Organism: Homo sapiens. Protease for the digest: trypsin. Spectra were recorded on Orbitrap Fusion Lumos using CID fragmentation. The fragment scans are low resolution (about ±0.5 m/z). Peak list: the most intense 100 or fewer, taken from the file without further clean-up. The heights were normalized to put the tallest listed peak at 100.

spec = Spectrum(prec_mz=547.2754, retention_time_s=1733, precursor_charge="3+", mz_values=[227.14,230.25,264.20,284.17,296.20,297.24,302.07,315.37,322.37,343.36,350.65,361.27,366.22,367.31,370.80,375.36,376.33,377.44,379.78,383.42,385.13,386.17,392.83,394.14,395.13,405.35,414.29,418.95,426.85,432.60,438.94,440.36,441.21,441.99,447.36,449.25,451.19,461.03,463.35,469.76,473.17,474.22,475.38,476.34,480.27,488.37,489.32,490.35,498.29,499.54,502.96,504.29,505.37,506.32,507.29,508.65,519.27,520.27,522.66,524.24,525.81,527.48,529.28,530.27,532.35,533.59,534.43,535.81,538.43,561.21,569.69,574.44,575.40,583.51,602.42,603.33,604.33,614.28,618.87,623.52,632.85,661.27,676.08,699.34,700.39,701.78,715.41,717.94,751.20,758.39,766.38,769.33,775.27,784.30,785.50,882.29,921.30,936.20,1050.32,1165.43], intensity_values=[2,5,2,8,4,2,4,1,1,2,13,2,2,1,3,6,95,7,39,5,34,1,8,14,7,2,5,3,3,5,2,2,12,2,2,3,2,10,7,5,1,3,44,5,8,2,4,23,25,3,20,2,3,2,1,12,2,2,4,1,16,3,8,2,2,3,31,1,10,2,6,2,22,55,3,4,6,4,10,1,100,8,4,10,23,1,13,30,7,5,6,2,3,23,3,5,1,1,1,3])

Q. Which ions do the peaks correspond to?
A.
y1	376.33
y2	475.38
y3	604.33
y5^2	379.78
y6^2	463.35
b4	715.41
b8	1165.43
b8^2	583.51
b9^2	632.85
y6-98^2	414.29
b5-98^2	392.83
b6-98^2	441.21
b7-98^2	469.76
b8-98^2	534.43
b2 or b6^2	490.35
y1+i	377.44
y2+i	476.34

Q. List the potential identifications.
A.
#1 [TMT6plex]-MEPQS[Phospho]PGEVK[TMT6plex]: 0.99

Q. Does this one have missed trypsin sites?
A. Missed sites: 0.

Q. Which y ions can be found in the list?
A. y1, y2, y3, y5 and y6.

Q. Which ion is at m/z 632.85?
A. The peak at m/z 632.85 belongs to b9^2, i.e. the first 9 residues (MEPQSPGEV), charge 2+.

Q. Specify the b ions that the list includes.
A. b4, b8 and b9.